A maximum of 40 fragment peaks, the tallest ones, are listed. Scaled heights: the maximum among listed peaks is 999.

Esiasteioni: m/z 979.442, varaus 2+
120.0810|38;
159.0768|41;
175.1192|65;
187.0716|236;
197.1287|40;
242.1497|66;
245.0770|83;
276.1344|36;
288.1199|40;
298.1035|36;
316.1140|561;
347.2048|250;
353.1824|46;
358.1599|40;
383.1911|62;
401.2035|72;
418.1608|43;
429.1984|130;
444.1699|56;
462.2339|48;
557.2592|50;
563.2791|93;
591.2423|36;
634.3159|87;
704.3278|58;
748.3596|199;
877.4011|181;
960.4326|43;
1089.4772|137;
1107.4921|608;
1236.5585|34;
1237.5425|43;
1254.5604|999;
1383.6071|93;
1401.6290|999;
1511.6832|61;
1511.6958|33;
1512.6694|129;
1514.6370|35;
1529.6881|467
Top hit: ADEIQFFETENATDATR
Certainty: near certain, 99%
Modified residues: none; Elemental formula: C83H124N22O33; Share of listed intensity explained: 94%; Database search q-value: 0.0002; Protein: THO complex subunit 1 (LOC113497534, A0A7E5VXS5); Neutral mass: 1956.869 Da; Order not fixed by the main ion series: A1-D2, E8-T9, A15-T16
Annotation:
  120.0810 immonium F
  159.0768 a(2)
  175.1192 y(1)
  187.0716 b(2)
  242.1497 int IQ
  245.0770 int DE
  276.1344 int QF
  288.1199 a(3)
  298.1035 b(3)-H2O
  316.1140 b(3)
  347.2048 y(3)
  358.1599 int DEI
  401.2035 a(4)
  429.1984 b(4)
  462.2339 y(4)
  557.2592 b(5)
  563.2791 y(5)
  634.3159 y(6)
  704.3278 b(6)
  748.3596 y(7)
  877.4011 y(8)
  960.4326 y(9)-H2O
  1089.4772 y(10)-H2O
  1107.4921 y(10)
  1236.5585 y(11)-H2O
  1237.5425 y(11)-NH3
  1254.5604 y(11)
  1383.6071 y(12)-H2O
  1401.6290 y(12)
  1511.6832 y(13)-H2O
  1512.6694 y(13)-NH3
  1529.6881 y(13)

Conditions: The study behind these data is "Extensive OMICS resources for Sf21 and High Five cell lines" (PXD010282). Species in the dataset: Spodoptera frugiperda and Trichoplusia ni. Recorded for this sample: strain: High Five; material: cells; extract: tryptic peptides, high pH reversed-phase prefractionated; method: MaxQuant Andromeda peak list, HCD FTMS. The protease here was trypsin. Processing: isotope clusters collapsed and converted to charge 1; other peaks left as measured.